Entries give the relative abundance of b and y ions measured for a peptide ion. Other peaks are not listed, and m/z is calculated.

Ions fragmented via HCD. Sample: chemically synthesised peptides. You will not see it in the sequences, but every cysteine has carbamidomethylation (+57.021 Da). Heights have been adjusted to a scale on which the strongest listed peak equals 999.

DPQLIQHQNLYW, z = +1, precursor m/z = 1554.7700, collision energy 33
341.146	383	b3
368.160	38	y2
454.230	999	b4
567.314	587	b5
695.372	405	b6
723.346	64	y5
832.431	537	b7
860.405	672	y6
960.490	511	b8
988.464	138	y7
1074.533	419	b9
1101.548	96	y8
1187.617	433	b10
1214.632	50	y9
1350.680	220	b11
1439.743	293	y11

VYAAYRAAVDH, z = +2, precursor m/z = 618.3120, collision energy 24
156.077	999	y1
263.139	390	b2
271.104	553	y2
334.176	221	b3
370.172	170	y3
405.213	71	b4
441.209	45	y4
451.728	67	y8^2
487.246	416	y9^2
512.246	58	y5
540.777	24	b10^2
568.277	12	b5
568.778	510	y10^2
668.347	70	y6
724.378	59	b6
795.415	35	b7
831.411	159	y7
866.452	161	b8
902.448	165	y8
965.520	412	b9
973.485	516	y9
1080.547	871	b10
1136.548	57	y10

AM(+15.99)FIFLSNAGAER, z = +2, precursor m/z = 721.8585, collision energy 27
175.119	36	y1
219.080	471	b2
304.162	22	y2
366.148	609	b3
375.199	21	y3
432.220	86	y4
479.232	185	b4
482.746	16	y9^2
503.257	67	y5
539.288	4	y10^2
612.822	18	y11^2
617.300	141	y6
626.301	93	b5
686.340	21	y12^2
704.332	505	y7
739.385	45	b6
817.416	427	y8
826.417	10	b7
940.460	5	b8
964.485	999	y9
1011.497	12	b9
1068.518	3	b10
1077.569	255	y10
1139.555	3	b11
1224.637	374	y11

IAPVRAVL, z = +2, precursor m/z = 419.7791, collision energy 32
132.102	106	y1
185.128	140	b2
231.170	11	y2
327.719	535	y6^2
363.237	9	y7^2
458.309	121	y4
537.351	5	b5
557.377	271	y5
608.388	7	b6
654.430	999	y6
707.456	12	b7
725.467	187	y7